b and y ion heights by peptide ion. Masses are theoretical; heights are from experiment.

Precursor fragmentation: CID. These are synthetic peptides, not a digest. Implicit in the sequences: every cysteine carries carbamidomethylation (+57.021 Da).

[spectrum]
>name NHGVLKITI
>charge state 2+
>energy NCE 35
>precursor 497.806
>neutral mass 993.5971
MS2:
233.1496: 305 <y2>;
252.1091: 658 <b2>;
261.1452: 19 <b5++>;
294.2100: 17 <y5++>;
309.1306: 85 <b3>;
325.1927: 22 <b6++>;
346.2336: 49 <y3>;
372.2549: 60 <y7++>;
381.7347: 154 <b7++>;
408.1990: 235 <b4>;
432.2585: 999 <b8++>;
440.7844: 719 <y8++>;
474.3286: 260 <y4>;
521.2831: 182 <b5>;
587.4127: 204 <y5>;
649.3780: 145 <b6>;
686.4811: 85 <y6>;
743.5026: 773 <y7>;
762.4621: 291 <b7>;
863.5098: 160 <b8>;
880.5615: 22 <y8>

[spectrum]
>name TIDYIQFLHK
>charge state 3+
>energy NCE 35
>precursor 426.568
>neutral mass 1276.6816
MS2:
147.1128: 39 <y1>;
199.1315: 6 <y3++>;
215.1390: 999 <b2>;
272.6657: 28 <y4++>;
284.1717: 58 <y2>;
330.1660: 71 <b3>;
336.6950: 39 <y5++>;
393.2371: 340 <y6++>;
397.2558: 62 <y3>;
493.2293: 61 <b4>;
532.2822: 197 <y8++>;
544.3242: 229 <y4>;
566.2953: 37 <b9++>;
588.8242: 638 <y9++>;
606.3134: 50 <b5>;
672.3828: 168 <y5>;
734.3719: 22 <b6>;
785.4669: 98 <y6>;
881.4404: 6 <b7>;
948.5302: 3 <y7>;
1063.5571: 1 <y8>

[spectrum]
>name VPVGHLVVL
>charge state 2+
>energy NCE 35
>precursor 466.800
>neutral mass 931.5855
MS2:
132.1019: 7 <y1>;
197.1284: 32 <b2>;
231.1703: 360 <y2>;
245.6423: 1 <b5++>;
290.6945: 1 <y5++>;
296.1969: 12 <b3>;
302.1843: 89 <b6++>;
319.2052: 1 <y6++>;
330.2387: 15 <y3>;
351.7185: 680 <b7++>;
368.7394: 16 <y7++>;
401.2527: 807 <b8++>;
417.2658: 449 <y8++>;
490.2773: 28 <b5>;
580.3817: 3 <y5>;
603.3613: 186 <b6>;
637.4032: 33 <y6>;
702.4297: 999 <b7>;
736.4716: 89 <y7>;
801.4981: 445 <b8>;
833.5244: 50 <y8>

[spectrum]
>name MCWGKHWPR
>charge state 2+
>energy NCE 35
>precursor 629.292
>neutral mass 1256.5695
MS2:
175.1190: 1 <y1>;
272.1717: 290 <y2>;
292.0784: 205 <b2>;
298.1586: 22 <y4++>;
332.1407: 10 <b5++>;
362.2061: 16 <y5++>;
390.7168: 35 <y6++>;
458.2510: 539 <y3>;
478.1577: 124 <b3>;
483.7565: 334 <y7++>;
493.7098: 22 <b7++>;
535.1792: 163 <b4>;
542.2362: 42 <b8++>;
563.7718: 437 <y8++>;
595.3099: 999 <y4>;
663.2742: 93 <b5>;
723.4049: 118 <y5>;
780.4264: 354 <y6>;
800.3331: 41 <b6>;
966.5057: 530 <y7>;
986.4124: 405 <b7>;
1083.4651: 52 <b8>;
1126.5364: 45 <y8>

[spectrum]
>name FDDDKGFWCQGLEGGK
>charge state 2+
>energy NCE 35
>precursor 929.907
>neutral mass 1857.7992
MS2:
261.1557: 25 <y3>;
378.1296: 31 <b3>;
390.1983: 92 <y4>;
493.1565: 125 <b4>;
503.2824: 57 <y5>;
506.2140: 22 <b8++>;
517.7398: 27 <y9++>;
560.3038: 171 <y6>;
586.2293: 81 <b9++>;
591.2740: 5 <y10++>;
621.2515: 268 <b5>;
650.2586: 10 <b10++>;
678.2729: 63 <b6>;
683.8323: 507 <y12++>;
688.3624: 133 <y7>;
735.3113: 443 <b12++>;
741.3457: 700 <y13++>;
798.8592: 582 <y14++>;
825.3414: 352 <b7>;
828.3434: 76 <b14++>;
848.3931: 578 <y8>;
856.3727: 400 <y15++>;
856.8541: 400 <b15++>;
1011.4207: 260 <b8>;
1034.4724: 640 <y9>;
1171.4513: 63 <b9>;
1181.5408: 222 <y10>;
1238.5623: 999 <y11>;
1299.5099: 96 <b10>;
1356.5314: 33 <b11>;
1366.6572: 46 <y12>;
1469.6155: 75 <b12>;
1481.6842: 22 <y13>;
1596.7111: 12 <y14>;
1598.6581: 111 <b13>;
1655.6794: 11 <b14>;
1711.7380: 6 <y15>;
1712.7009: 27 <b15>

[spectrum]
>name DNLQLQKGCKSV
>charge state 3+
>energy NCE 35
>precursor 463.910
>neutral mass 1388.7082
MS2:
167.1103: 7 <y3++>;
205.1183: 29 <y2>;
230.0771: 321 <b2>;
247.1256: 5 <y4++>;
275.6363: 10 <y5++>;
333.2133: 15 <y3>;
339.6838: 397 <y6++>;
343.1612: 142 <b3>;
403.7131: 334 <y7++>;
420.7323: 35 <b7++>;
471.2198: 25 <b4>;
493.2439: 47 <y4>;
524.2844: 666 <y9++>;
529.2584: 13 <b9++>;
550.2654: 221 <y5>;
580.8264: 999 <y10++>;
584.3038: 75 <b5>;
593.3058: 22 <b10++>;
636.8219: 71 <b11++>;
637.8479: 123 <y11++>;
678.3604: 138 <y6>;
712.3624: 54 <b6>;
806.4189: 6 <y7>;
840.4574: 2 <b7>;
897.4789: 1 <b8>;
919.5030: 2 <y8>;
1057.5095: 2 <b9>

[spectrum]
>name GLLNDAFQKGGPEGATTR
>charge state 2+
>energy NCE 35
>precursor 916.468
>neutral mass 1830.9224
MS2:
276.1666: 17 <y2>;
284.1969: 7 <b3>;
377.2143: 34 <y3>;
398.2398: 10 <b4>;
423.2092: 3 <y9++>;
448.2514: 30 <y4>;
487.2567: 17 <y10++>;
494.2665: 7 <b9++>;
505.2729: 201 <y5>;
513.2667: 23 <b5>;
551.2860: 7 <y11++>;
551.2880: 7 <b11++>;
584.3038: 25 <b6>;
624.8202: 19 <y12++>;
634.3155: 17 <y6>;
660.3387: 298 <y13++>;
664.3357: 3 <b13++>;
717.8522: 32 <y14++>;
728.3650: 13 <b15++>;
731.3682: 195 <y7>;
731.3723: 195 <b7>;
774.8737: 131 <y15++>;
788.3897: 282 <y8>;
829.4127: 5 <b17++>;
831.4157: 184 <y16++>;
845.4112: 999 <y9>;
859.4308: 54 <b8>;
887.9578: 12 <y17++>;
973.5061: 365 <y10>;
987.5258: 50 <b9>;
1044.5472: 105 <b10>;
1101.5647: 283 <y11>;
1101.5687: 283 <b11>;
1198.6215: 3 <b12>;
1248.6332: 197 <y12>;
1319.6703: 151 <y13>;
1327.6641: 102 <b13>;
1384.6855: 11 <b14>;
1434.6971: 56 <y14>;
1455.7227: 29 <b15>;
1548.7401: 37 <y15>;
1556.7704: 10 <b16>;
1657.8180: 20 <b17>;
1661.8242: 3 <y16>

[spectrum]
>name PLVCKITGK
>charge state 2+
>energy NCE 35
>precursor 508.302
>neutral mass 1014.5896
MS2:
147.1128: 7 <y1>;
204.1343: 63 <y2>;
209.6366: 3 <y4++>;
211.1441: 358 <b2>;
305.1819: 132 <y3>;
310.2125: 93 <b3>;
353.6995: 23 <y6++>;
356.2147: 1 <b6++>;
403.2336: 140 <y7++>;
406.7386: 10 <b7++>;
418.2660: 89 <y4>;
435.2493: 12 <b8++>;
459.7757: 263 <y8++>;
470.2432: 51 <b4>;
546.3610: 100 <y5>;
598.3381: 79 <b5>;
706.3916: 507 <y6>;
711.4222: 115 <b6>;
805.4600: 999 <y7>;
812.4698: 99 <b7>;
869.4913: 53 <b8>;
918.5441: 119 <y8>

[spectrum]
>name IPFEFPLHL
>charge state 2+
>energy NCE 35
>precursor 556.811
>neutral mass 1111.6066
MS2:
211.1441: 28 <b2>;
269.1608: 41 <y2>;
313.6867: 2 <y5++>;
358.2125: 19 <b3>;
378.2080: 1 <y6++>;
382.2449: 5 <y3>;
451.7422: 42 <y7++>;
479.2976: 73 <y4>;
487.2551: 37 <b4>;
491.2633: 310 <b8++>;
500.2686: 999 <y8++>;
626.3661: 121 <y5>;
634.3235: 29 <b5>;
731.3763: 9 <b6>;
755.4086: 68 <y6>;
844.4603: 111 <b7>;
902.4771: 130 <y7>;
981.5193: 5 <b8>;
999.5298: 43 <y8>

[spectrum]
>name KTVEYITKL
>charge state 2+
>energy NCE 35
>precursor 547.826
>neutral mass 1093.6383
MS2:
230.1499: 88 <b2>;
260.1969: 52 <y2>;
311.1658: 4 <b5++>;
319.1996: 1 <y5++>;
329.2183: 15 <b3>;
361.2445: 157 <y3>;
418.2316: 8 <b7++>;
433.2551: 5 <y7++>;
458.2609: 42 <b4>;
474.3286: 50 <y4>;
482.2791: 999 <b8++>;
483.7790: 7 <y8++>;
621.3243: 38 <b5>;
637.3920: 69 <y5>;
734.4083: 142 <b6>;
766.4345: 43 <y6>;
835.4560: 221 <b7>;
865.5029: 90 <y7>;
963.5510: 84 <b8>;
966.5506: 211 <y8>

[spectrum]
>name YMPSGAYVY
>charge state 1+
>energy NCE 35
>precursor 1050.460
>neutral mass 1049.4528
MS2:
295.1111: 1 <b2>;
392.1638: 1 <b3>;
444.2129: 9 <y3>;
479.1959: 6 <b4>;
515.2500: 3 <y4>;
536.2173: 8 <b5>;
572.2715: 5 <y5>;
607.2545: 137 <b6>;
659.3035: 2 <y6>;
756.3563: 999 <y7>;
770.3178: 338 <b7>;
869.3862: 783 <b8>;
887.3968: 15 <y8>

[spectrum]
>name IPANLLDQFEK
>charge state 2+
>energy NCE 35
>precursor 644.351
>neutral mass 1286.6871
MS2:
211.1441: 25 <b2>;
276.1554: 14 <y2>;
282.1812: 19 <b3>;
396.2242: 92 <b4>;
423.2238: 40 <y3>;
503.7638: 6 <y8++>;
509.3082: 90 <b5>;
539.2824: 7 <y9++>;
551.2824: 153 <y4>;
587.8088: 999 <y10++>;
622.3923: 53 <b6>;
666.3093: 161 <y5>;
737.4192: 122 <b7>;
779.3934: 256 <y6>;
865.4778: 24 <b8>;
892.4775: 93 <y7>;
1006.5204: 129 <y8>;
1012.5462: 25 <b9>;
1077.5575: 176 <y9>;
1141.5887: 40 <b10>;
1174.6102: 75 <y10>

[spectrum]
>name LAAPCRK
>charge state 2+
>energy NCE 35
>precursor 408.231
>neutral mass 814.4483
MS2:
147.1128: 42 <y1>;
185.1284: 376 <b2>;
256.1656: 156 <b3>;
280.6523: 282 <y4++>;
303.2139: 26 <y2>;
316.1709: 999 <y5++>;
335.1787: 69 <b6++>;
351.6894: 294 <y6++>;
353.2183: 33 <b4>;
463.2446: 46 <y3>;
513.2490: 11 <b5>;
560.2973: 717 <y4>;
631.3344: 301 <y5>;
669.3501: 57 <b6>;
702.3716: 63 <y6>

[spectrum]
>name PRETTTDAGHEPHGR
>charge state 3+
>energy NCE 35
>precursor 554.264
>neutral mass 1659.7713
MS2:
175.1190: 18 <y1>;
185.1033: 1 <y3++>;
192.1055: 2 <b3++>;
232.1404: 43 <y2>;
233.6297: 18 <y4++>;
242.6293: 5 <b4++>;
254.1611: 15 <b2>;
293.1532: 3 <b5++>;
343.6770: 8 <b6++>;
366.6805: 190 <y6++>;
369.1993: 31 <y3>;
383.2037: 12 <b3>;
395.1912: 122 <y7++>;
401.1905: 37 <b7++>;
430.7097: 632 <y8++>;
436.7090: 15 <b8++>;
466.2521: 999 <y4>;
484.2514: 17 <b4>;
488.2232: 25 <y9++>;
533.7493: 592 <b10++>;
538.7470: 66 <y10++>;
585.2991: 41 <b5>;
595.2947: 312 <y5>;
598.2706: 765 <b11++>;
639.7947: 25 <y12++>;
646.7969: 59 <b12++>;
686.3468: 40 <b6>;
704.3160: 73 <y13++>;
732.3536: 46 <y6>;
743.8371: 54 <b14++>;
789.3751: 34 <y7>;
801.3737: 610 <b7>;
860.4122: 9 <y8>;
872.4108: 46 <b8>;
929.4323: 253 <b9>;
975.4391: 14 <y9>;
1066.4912: 4 <b10>;
1195.5338: 11 <b11>